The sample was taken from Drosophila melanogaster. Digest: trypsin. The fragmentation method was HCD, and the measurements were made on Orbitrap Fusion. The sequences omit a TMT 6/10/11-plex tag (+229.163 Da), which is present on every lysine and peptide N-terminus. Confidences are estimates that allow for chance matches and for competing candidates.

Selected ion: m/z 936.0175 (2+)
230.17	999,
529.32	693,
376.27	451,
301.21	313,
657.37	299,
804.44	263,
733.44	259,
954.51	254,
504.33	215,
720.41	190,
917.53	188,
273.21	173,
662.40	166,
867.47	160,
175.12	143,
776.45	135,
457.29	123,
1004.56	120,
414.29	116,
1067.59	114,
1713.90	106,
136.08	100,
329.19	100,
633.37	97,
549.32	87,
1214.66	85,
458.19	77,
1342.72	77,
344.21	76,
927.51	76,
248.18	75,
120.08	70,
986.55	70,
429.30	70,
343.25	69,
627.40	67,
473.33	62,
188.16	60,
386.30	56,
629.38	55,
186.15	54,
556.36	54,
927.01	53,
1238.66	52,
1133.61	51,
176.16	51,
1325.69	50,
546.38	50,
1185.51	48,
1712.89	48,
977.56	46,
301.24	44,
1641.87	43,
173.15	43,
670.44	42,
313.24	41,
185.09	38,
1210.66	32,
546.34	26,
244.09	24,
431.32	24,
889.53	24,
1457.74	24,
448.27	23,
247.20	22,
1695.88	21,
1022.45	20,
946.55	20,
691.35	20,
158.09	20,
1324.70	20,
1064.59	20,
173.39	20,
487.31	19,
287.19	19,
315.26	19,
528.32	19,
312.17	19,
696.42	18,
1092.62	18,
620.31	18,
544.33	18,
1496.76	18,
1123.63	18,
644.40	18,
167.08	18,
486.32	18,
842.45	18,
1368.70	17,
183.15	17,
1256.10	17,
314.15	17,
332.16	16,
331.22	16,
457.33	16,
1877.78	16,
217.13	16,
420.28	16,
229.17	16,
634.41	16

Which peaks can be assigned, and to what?
120.08 → immonium F
230.17 → tag ion
244.09 → int(DQ)
273.21 → a1
301.21 → b1
376.27 → y1
386.30 → a2
414.29 → b2
486.32 → y2-H2O
487.31 → y2-NH3
504.33 → y2
529.32 → b3
629.38 → a4
633.37 → y3
657.37 → b4
720.41 → y4
776.45 → a5
804.44 → b5
867.47 → y5
889.53 → a6
917.53 → b6
927.01 → prec-H2O²⁺
927.51 → prec-NH3²⁺
954.51 → y6
986.55 → b7-H2O
1004.56 → b7
1067.59 → y7
1133.61 → b8-H2O
1210.66 → a9
1214.66 → y8
1238.66 → b9
1324.70 → y9-H2O
1325.69 → y9-NH3
1342.72 → y9
1457.74 → y10

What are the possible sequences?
{"ALDQFLSFSEQK": 0.99}

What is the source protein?
Structural maintenance of chromosomes protein (SMC3, Q24098), residues 1016 to 1027; the same sequence is also encoded elsewhere (other genes: 2).

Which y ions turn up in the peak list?
y1, y2, y3, y4, y5, y6, y7, y8, y9 and y10.

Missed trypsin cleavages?
No.

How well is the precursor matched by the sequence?
Calc. m/z 936.0194, error -2.0 ppm.